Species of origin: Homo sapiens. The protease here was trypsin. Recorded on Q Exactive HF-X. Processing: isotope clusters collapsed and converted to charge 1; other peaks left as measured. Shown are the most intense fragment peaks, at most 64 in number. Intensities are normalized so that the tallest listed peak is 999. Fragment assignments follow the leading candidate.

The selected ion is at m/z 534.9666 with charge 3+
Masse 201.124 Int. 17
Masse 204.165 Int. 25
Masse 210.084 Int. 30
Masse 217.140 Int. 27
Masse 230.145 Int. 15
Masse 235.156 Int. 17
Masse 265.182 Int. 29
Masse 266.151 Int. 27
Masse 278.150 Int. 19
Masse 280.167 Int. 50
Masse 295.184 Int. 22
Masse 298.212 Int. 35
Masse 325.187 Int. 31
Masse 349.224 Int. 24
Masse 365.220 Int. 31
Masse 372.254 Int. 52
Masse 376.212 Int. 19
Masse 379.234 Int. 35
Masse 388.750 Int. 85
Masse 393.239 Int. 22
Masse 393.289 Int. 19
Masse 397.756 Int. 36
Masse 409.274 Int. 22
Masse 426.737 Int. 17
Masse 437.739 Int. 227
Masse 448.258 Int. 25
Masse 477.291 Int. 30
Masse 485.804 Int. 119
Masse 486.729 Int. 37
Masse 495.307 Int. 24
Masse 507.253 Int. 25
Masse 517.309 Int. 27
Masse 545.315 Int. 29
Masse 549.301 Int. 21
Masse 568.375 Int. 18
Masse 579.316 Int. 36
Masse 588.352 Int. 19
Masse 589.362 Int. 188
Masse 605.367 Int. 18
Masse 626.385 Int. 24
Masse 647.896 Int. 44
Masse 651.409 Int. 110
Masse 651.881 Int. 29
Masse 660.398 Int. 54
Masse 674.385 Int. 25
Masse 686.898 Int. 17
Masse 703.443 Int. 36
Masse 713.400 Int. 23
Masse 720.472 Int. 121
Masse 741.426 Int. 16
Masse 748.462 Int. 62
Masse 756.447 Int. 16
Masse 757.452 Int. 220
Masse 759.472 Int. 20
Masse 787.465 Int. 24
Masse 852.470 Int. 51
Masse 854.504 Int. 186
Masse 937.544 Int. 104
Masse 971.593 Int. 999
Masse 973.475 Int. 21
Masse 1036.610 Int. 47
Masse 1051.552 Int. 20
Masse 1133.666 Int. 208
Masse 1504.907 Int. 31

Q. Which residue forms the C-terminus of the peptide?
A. Lysine [K].

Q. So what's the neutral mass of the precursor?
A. First m/z − 1.00728, then × 3: 1601.878 Da.

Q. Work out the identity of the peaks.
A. 265.182 is y2 +NK(+4), 393.239 is y3 +Q, 589.362 is y5 +PV, 295.184 is y5^2, 660.398 is y6 +A, 757.452 is y7 +P, 379.234 is y7^2, 854.504 is y8 +P, 204.165 is b2 +K(+4)A, 372.254 is b4 +PA, 235.156 is b5^2 +P, 568.375 is b6 +V, 376.212 is y3-17, 937.544 is y9-98, 1036.610 is y10-98, 1133.666 is y11-98, 686.898 is y14-98^2, 651.409 is b7-98, 748.462 is b8-98, 266.151 is internal-PAP, 325.187 is internal-PVQ, 365.220 is internal-PAPV

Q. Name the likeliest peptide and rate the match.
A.
1. K(+4)APAPVT(ph)PPAPVQNK(+4) (99%)